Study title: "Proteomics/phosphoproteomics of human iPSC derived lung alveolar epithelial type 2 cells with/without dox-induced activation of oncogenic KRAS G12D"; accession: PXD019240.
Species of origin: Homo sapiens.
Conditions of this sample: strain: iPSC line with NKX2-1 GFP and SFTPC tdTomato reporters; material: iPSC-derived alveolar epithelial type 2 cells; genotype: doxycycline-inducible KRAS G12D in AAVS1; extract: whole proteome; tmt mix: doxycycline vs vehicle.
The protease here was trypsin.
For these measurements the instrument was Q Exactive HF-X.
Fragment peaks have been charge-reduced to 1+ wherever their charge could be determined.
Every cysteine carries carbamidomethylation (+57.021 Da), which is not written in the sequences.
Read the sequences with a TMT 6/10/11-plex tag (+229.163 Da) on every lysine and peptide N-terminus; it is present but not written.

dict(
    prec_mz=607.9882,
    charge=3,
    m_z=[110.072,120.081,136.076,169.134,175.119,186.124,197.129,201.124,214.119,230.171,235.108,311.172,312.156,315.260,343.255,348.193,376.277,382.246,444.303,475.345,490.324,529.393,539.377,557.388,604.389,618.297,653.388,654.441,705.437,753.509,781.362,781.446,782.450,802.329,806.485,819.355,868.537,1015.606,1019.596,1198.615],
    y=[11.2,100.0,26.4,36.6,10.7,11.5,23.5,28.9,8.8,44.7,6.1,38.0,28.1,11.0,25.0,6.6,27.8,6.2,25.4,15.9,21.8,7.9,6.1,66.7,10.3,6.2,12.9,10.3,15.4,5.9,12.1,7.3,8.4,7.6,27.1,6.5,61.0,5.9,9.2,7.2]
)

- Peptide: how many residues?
  The peptide is 12 residues long.

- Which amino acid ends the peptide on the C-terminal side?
  Arginine, symbol R.

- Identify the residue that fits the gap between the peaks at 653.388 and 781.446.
  The gap is 128.058, which matches glutamine (Q), residue mass 128.059.

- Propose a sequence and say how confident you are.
  IFYQFLYNNNTR
Reliability: very high, 99%

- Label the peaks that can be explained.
  120.081 Imm-F; 136.076 Imm-Y; 175.119 y1; 230.171 intact tag; 315.260 a1; 343.255 b1; 490.324 b2; 618.297 y5; 653.388 b3; 781.362 y6; 781.446 b4

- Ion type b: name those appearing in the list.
  b1, b2, b3 and b4.

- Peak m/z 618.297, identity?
  At m/z 618.297: y5, corresponding to the last 5 residues (NNNTR), charge 1+.

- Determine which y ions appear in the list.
  y1, y5 and y6.

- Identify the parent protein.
  Polycomb protein SUZ12 (SUZ12, Q15022), residues 428 to 439.